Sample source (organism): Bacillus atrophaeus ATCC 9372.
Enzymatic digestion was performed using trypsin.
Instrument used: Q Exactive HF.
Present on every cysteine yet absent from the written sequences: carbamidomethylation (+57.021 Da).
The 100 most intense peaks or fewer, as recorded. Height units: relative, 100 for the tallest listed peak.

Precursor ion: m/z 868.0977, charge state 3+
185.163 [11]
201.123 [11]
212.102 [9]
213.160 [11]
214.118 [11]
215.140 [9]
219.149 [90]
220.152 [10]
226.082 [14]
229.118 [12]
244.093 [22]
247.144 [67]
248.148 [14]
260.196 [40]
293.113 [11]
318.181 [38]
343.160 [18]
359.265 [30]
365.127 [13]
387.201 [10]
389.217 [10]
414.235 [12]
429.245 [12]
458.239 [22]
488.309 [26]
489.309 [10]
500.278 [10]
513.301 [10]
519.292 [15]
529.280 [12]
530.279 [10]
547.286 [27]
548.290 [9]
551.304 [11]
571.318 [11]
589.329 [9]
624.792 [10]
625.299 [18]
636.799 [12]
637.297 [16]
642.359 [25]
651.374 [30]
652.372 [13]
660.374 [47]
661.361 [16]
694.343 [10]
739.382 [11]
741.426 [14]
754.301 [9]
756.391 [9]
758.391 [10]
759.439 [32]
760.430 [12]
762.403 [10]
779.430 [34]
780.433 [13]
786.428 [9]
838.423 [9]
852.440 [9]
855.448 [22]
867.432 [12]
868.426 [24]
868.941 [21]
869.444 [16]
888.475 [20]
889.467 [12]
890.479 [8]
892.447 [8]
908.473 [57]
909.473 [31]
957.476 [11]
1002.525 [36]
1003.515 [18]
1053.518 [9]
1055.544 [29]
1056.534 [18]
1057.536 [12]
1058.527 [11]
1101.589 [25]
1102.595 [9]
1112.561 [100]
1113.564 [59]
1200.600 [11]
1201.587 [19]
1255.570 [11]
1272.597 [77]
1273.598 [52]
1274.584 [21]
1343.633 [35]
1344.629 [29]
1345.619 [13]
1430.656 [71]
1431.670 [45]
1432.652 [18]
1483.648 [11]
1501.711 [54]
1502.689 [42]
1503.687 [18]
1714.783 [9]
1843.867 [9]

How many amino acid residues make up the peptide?
It has 24 residues.

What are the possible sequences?
FVAASALVENVASACGFEQYEVLK, almost certain, 99%

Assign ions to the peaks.
185.163,internal LV-CO
201.123,internal VE-CO
213.160,internal LV
214.118,internal NV
219.149,a2
220.152,a2 isotope
226.082,internal EN-H2O
229.118,internal VE
244.093,internal EN
247.144,b2
248.148,b2 isotope
260.196,y2
293.113,internal YE
318.181,b3
343.160,internal VEN
359.265,y3
365.127,internal CGF
389.217,b4
458.239,b5-H2O
488.309,y4
489.309,y4 isotope
519.292,a6
529.280,b6-H2O
547.286,b6
548.290,b6 isotope
636.799,y10 2+
637.297,y10 2+ isotope
642.359,b7-H2O
651.374,y5
652.372,y5 isotope
660.374,b7
741.426,b8-H2O
759.439,b8
762.403,y6-NH3
779.430,y6
780.433,y6 isotope
888.475,b9
908.473,y7
909.473,y7 isotope
1002.525,b10
1055.544,y8
1101.589,b11
1102.595,b11 isotope
1112.561,y9
1113.564,y9 isotope
1255.570,y10-NH3
1272.597,y10
1273.598,y10 isotope
1343.633,y11
1344.629,y11 isotope
1430.656,y12
1431.670,y12 isotope
1501.711,y13
1714.783,y15
1843.867,y16